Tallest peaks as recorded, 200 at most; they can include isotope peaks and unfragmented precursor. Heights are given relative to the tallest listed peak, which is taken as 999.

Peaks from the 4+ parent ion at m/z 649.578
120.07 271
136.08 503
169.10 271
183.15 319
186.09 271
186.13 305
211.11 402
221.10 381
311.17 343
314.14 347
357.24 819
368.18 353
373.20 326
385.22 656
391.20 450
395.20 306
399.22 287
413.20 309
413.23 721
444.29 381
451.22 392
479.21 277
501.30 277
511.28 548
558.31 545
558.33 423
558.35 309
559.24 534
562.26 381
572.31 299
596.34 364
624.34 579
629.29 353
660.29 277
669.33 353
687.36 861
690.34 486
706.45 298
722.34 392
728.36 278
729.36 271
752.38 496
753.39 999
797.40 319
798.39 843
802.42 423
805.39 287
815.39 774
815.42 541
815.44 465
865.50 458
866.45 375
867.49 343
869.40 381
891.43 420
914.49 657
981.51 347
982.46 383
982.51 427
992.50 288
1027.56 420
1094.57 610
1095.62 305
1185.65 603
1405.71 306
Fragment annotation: 357.24 -> y3 +PIK, 444.29 -> y4 +S, 501.30 -> y5 +G, 558.33 -> y6 +G, 687.36 -> y7 +E, 815.42 -> y8 +Q, 914.49 -> y9 +V, 1027.56 -> y10 +L, 1185.65 -> y12 +GT, 1405.71 -> y14 +GY, 802.42 -> y16^2+ +PT, 186.09 -> b3 +AGG, 314.14 -> b5 +AG, 728.36 -> b9, 891.43 -> b10 +Y, 992.50 -> b11 +T, 797.40 -> y8-H2O, 798.39 -> y8-NH3, 399.22 -> y8-H2O^2+, 395.20 -> b6-H2O, 136.08 -> imm Y
Likeliest peptide: AGGAGVPAFYTPTGYGTLVQEGGSPIK
Confidence: 99%
Elemental formula: C118H179N29O37 | Share of listed intensity explained: 34% | Source protein: Succinyl-CoA:3-ketoacid coenzyme A transferase 1, mitochondrial (OXCT1, P55809) | Position in protein: 147-173 | Precursor neutral mass: 2594.283 Da | Order not shown by the fragments: A1-G3, A4-G5, V6-F9, P12-T13, G14-Y15, G16-T17, P25-K27

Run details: Species sampled: Homo sapiens. Proteins were digested with trypsin. Instrument: TripleTOF 5600.